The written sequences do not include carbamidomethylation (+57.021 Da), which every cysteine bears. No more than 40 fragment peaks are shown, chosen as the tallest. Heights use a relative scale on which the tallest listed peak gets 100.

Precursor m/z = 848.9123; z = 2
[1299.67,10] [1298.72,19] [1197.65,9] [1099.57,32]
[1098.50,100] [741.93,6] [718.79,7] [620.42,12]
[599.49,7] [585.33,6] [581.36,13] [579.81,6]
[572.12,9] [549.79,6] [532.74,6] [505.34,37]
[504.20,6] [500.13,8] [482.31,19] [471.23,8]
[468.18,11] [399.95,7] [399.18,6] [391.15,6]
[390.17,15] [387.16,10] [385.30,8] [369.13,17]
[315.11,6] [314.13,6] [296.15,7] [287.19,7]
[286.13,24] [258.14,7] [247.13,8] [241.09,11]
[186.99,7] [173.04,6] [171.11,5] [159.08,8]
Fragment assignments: {"390.17": "y3 +SQR", "505.34": "y4 +D", "620.42": "y5 +N[+0.9840]", "1098.50": "y9", "549.79": "y9^2+", "1197.65": "y10 +V", "1298.72": "y11 +T", "186.99": "b2 +N[+0.9840]A", "286.13": "b3 +V", "399.18": "b4 +I", "500.13": "b5 +T", "482.31": "b5-18", "581.36": "b6-18", "159.08": "a2", "258.14": "a3", "391.15": "y3 13C", "1099.57": "y9 13C", "1299.67": "y11 13C"}
Possible sequences:
- N[+0.9840]AVITVPAYFN[+0.9840]DSQR (probable, 95%)
Modified residues: deamidation on N1 and deamidation on N11; Elemental formula: C75H113N19O26; Matched intensity: 67%; Cleavages seen: 8 of 14; Measured neutral mass: 1695.810 Da; Order not fixed by the main ion series: N1-A2, P7-F10, S13-R15

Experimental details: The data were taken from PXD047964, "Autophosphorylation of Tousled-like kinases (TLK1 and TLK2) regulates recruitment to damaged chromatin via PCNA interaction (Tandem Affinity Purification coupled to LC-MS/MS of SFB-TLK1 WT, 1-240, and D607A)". Source organism: Homo sapiens. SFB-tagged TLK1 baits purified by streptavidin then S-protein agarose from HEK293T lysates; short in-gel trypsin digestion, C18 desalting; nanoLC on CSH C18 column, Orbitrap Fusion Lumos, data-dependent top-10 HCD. Sample conditions: strain: HEK293T; material: cells; treatment: tandem affinity purification with SFB-TLK1 bait; extract: streptavidin and S-protein affinity purified complexes. The peptides come from proteins digested with trypsin. Note that the instrument was Orbitrap Fusion Lumos. Expect fragment mass errors of up to 0.5 m/z.